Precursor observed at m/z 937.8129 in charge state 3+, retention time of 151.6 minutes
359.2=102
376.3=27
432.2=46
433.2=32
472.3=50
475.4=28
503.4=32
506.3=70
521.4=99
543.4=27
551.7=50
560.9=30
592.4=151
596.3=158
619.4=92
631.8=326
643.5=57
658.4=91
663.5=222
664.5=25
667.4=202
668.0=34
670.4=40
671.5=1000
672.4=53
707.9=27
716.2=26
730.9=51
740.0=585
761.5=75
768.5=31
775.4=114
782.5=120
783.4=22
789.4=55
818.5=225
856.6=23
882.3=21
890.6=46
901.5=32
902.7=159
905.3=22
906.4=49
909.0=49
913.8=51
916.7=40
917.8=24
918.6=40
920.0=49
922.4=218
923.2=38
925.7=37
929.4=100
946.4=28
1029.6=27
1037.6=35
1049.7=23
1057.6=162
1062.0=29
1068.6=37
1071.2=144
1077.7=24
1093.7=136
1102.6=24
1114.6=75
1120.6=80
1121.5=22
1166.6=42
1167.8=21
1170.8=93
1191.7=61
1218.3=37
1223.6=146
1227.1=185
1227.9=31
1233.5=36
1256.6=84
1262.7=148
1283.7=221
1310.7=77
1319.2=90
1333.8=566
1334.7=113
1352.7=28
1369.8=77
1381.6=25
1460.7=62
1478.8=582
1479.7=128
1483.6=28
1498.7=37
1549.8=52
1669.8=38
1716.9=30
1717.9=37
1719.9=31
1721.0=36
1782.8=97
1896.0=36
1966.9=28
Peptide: [+229.1629]-SGTPVPPPSAAAAPASGEM[+15.9949]TMDALLAR, high; alternatively [+229.1629]-SGTPVPPPSAAAAPASGEMTM[+15.9949]DALLAR, very low
Calculated monoisotopic mass: 2810.4146 Da | Mass error: +0.8 ppm | Share of listed intensity explained: 62% | Taxon: Homo sapiens | Order taken from the database: S1-T3, P4-V5
Fragment assignments, assuming the first: 671.5 -> b5, 740.0 -> y14(2+), 1478.8 -> y14, 1333.8 -> b13, 631.8 -> b12(2+), 1283.7 -> b25(2+), 667.4 -> b13(2+), 1227.1 -> b24(2+), 596.3 -> b11(2+), 1262.7 -> b12, 1223.6 -> y11, 1071.2 -> y22(2+), 1479.7 -> y14 M+1, 775.4 -> y15(2+), 1334.7 -> b13 M+1, 359.2 -> y3, 1170.8 -> b23(2+), 658.4 -> y6, 1319.2 -> b26(2+), 1310.7 -> y12, 1460.7 -> y14-H2O, 1191.7 -> b11, 643.5 -> a5, 789.4 -> y7, 672.4 -> b5 M+1, 1549.8 -> y15, 730.9 -> y14-H2O(2+), 472.3 -> y4, 890.6 -> y8, 1166.6 -> y10, 1068.6 -> b21-H2O(2+), 925.7 -> y19(2+), 1037.6 -> y9, 768.5 -> b6, 475.4 -> b3, 543.4 -> y5, 1381.6 -> y13, 1077.7 -> b21(2+), 1102.6 -> b10-H2O, 1049.7 -> b9, 1167.8 -> y10 M+1

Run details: Sample species: Homo sapiens. Enzyme used for proteolysis: trypsin. Acquired on Orbitrap Fusion Lumos with CID. Low-resolution MS/MS; allow 0.5 m/z on fragment masses.